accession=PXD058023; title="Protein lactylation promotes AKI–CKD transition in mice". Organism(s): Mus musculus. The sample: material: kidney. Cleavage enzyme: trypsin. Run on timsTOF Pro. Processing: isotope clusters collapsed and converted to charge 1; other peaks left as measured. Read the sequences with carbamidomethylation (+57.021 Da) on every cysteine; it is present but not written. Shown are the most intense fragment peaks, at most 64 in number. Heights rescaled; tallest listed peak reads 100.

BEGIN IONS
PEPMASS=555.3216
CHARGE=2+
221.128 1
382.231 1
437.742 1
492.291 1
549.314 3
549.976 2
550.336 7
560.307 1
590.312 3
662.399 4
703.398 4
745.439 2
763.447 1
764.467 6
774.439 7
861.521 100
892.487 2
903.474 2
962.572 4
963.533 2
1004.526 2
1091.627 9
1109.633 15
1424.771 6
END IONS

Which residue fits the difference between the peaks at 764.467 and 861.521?
The step is 97.054; proline (P) has residue mass 97.053 and matches it.

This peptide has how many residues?
The peptide is 8 residues long.

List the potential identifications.
- FTPK(hib)YVLR (confidence 90%)

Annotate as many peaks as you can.
550.336 [y4], 764.467 [y5], 861.521 [y6], 962.572 [y7], 560.307 [b4], 221.128 [a2], 1109.633 [precursor]